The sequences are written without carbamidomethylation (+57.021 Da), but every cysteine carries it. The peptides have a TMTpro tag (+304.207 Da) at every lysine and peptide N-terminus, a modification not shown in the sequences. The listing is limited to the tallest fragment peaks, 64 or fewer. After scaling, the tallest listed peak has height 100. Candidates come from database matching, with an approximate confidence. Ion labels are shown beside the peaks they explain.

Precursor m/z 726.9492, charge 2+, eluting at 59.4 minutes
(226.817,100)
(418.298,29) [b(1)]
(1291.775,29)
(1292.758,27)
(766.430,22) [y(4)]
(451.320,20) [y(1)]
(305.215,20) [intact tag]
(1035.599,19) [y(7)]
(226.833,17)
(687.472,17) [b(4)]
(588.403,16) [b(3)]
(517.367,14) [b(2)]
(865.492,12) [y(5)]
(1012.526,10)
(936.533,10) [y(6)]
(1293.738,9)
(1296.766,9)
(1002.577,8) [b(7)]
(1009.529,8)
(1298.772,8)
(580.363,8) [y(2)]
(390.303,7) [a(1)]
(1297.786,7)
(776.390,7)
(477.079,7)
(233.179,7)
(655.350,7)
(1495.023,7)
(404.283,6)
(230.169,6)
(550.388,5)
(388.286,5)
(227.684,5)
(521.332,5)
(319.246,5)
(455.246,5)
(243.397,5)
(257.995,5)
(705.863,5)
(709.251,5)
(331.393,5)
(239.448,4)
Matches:
* IVAVGQ[+0.9840]EK, 0.98
PTMs: deamidation on Q6; Calculated monoisotopic mass: 1451.8845 Da; Stretches of unproven order: G5-Q6

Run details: Protease used: trypsin. Spectra from Orbitrap Fusion Lumos.